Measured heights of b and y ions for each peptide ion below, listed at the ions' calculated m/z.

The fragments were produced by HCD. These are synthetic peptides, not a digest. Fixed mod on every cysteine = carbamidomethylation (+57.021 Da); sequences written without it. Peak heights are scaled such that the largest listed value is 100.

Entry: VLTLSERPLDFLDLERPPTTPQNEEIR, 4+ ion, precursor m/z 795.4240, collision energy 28
mz 175.119 intens 2 y1
mz 213.160 intens 65 b2
mz 288.203 intens 8 y2
mz 314.207 intens 25 b3
mz 400.237 intens 1 b7++
mz 417.246 intens 2 y3
mz 427.292 intens 2 b4
mz 443.225 intens 28 y7++
mz 493.749 intens 2 y8++
mz 514.324 intens 1 b5
mz 546.288 intens 2 y4
mz 562.819 intens 3 b10++
mz 636.353 intens 3 b11++
mz 641.325 intens 4 y11++
mz 660.331 intens 4 y5
mz 692.895 intens 1 b12++
mz 719.376 intens 4 y12++
mz 750.409 intens 2 b13++
mz 783.897 intens 8 y13++
mz 788.390 intens 2 y6
mz 794.076 intens 1 y20+++
mz 799.467 intens 2 b7
mz 840.439 intens 16 y14++
mz 840.455 intens 16 b22+++
mz 846.110 intens 3 y21+++
mz 885.442 intens 8 y7
mz 889.124 intens 9 y22+++
mz 897.953 intens 34 y15++
mz 918.135 intens 40 y23+++
mz 949.523 intens 2 b16++
mz 954.495 intens 9 y16++
mz 955.830 intens 25 y24+++
mz 989.512 intens 100 y25+++
mz 1027.207 intens 7 y26+++
mz 1085.542 intens 2 y18++
mz 1087.538 intens 1 y9
mz 1124.631 intens 4 b10
mz 1147.623 intens 4 b20++
mz 1190.611 intens 2 y20++
mz 1271.699 intens 4 b11
mz 1281.643 intens 1 y11

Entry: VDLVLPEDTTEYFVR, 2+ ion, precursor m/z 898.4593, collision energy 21
mz 175.119 intens 1 y1
mz 215.103 intens 1 b2
mz 274.187 intens 1 y2
mz 328.187 intens 28 b3
mz 421.256 intens 2 y3
mz 427.255 intens 37 b4
mz 540.339 intens 44 b5
mz 584.319 intens 2 y4
mz 628.793 intens 11 y10++
mz 637.392 intens 1 b6
mz 685.335 intens 15 y11++
mz 713.362 intens 1 y5
mz 734.870 intens 1 y12++
mz 766.435 intens 1 b7
mz 791.412 intens 2 y13++
mz 814.409 intens 1 y6
mz 881.461 intens 1 b8
mz 915.457 intens 1 y7
mz 982.509 intens 1 b9
mz 1030.484 intens 2 y8
mz 1083.557 intens 1 b10
mz 1159.527 intens 2 y9
mz 1212.599 intens 1 b11
mz 1256.579 intens 100 y10
mz 1369.663 intens 18 y11
mz 1375.663 intens 1 b12
mz 1468.732 intens 2 y12
mz 1522.731 intens 1 b13

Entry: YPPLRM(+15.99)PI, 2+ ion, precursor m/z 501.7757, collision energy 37
mz 132.102 intens 3 y1
mz 229.155 intens 10 y2
mz 261.123 intens 12 b2
mz 358.176 intens 2 b3
mz 371.718 intens 23 y6++
mz 376.190 intens 2 y3
mz 420.244 intens 30 y7++
mz 532.291 intens 6 y4
mz 627.361 intens 2 b5
mz 645.375 intens 10 y5
mz 742.428 intens 100 y6
mz 774.397 intens 1 b6
mz 839.481 intens 6 y7